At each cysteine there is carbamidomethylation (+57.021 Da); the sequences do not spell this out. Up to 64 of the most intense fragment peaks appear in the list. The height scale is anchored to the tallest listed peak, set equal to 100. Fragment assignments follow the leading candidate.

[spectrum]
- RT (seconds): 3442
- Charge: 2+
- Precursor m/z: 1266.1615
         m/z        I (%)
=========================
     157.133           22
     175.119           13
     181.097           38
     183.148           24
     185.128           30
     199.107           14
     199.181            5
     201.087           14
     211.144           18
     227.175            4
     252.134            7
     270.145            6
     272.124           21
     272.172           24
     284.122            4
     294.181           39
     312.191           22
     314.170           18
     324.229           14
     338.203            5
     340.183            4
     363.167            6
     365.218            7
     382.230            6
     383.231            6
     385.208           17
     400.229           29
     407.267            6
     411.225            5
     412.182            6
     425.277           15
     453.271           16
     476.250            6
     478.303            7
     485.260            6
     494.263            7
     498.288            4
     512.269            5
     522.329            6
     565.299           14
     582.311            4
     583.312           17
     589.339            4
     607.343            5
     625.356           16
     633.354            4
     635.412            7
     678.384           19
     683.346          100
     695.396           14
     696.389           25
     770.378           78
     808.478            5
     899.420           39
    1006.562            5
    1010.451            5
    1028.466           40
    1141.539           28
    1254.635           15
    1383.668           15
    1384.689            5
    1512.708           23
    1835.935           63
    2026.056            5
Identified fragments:
* 175.119 = y(1)
* 272.172 = y(2)
* 400.229 = y(3)
* 683.346 = y(6)
* 770.378 = y(7)
* 899.420 = y(8)
* 1028.466 = y(9)
* 1141.539 = y(10)
* 1254.635 = y(11)
* 1383.668 = y(12)
* 1512.708 = y(13)
* 1835.935 = y(16)
* 185.128 = b(2)
* 314.170 = b(3)
* 385.208 = b(4)
* 583.312 = b(6)
* 696.389 = b(7)
* 1010.451 = y(9)-H2O
* 565.299 = b(6)-H2O
* 678.384 = b(7)-H2O
* 157.133 = a(2)
* 181.097 = PT-H2O internal
* 183.148 = LP-CO internal
* 199.107 = PT internal
* 199.181 = LI-CO internal
* 201.087 = AE internal
* 211.144 = LP internal
* 227.175 = LI internal
* 252.134 = APT-H2O internal
* 270.145 = APT internal
* 272.124 = AEA internal
* 284.122 = PGE internal
* 294.181 = PTL-H2O internal
* 312.191 = PTL internal
* 324.229 = LPL internal
* 383.231 = APTL internal
* 412.182 = PGEQ internal
* 425.277 = TLPL internal
* 453.271 = PLIE internal
* 485.260 = LIEE internal
* 522.329 = PTLPL internal
* 582.311 = PLIEE internal
* 635.412 = PTLPLI internal
* 695.396 = PLIEEL internal
Best candidate: LAEAPTLPLIEELLEESPGEQPR
P(correct): 99%
Next best: none found
Modifications: none; Elemental formula: C112H183N27O39; Theoretical neutral mass: 2530.3166 Da; Explained intensity: 89%; Cleavages seen: 16 of 22; Protein: Bone morphogenetic protein 15 (BMP15, O95972); Position in protein: 36-58; Taxon: Homo sapiens; Precursor neutral mass: 2530.308 Da; Order not fixed by the main ion series: L1-A2, P5-T6, P8-I10, P18-E20

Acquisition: Sample organism: Homo sapiens. Method used for fragmentation: HCD.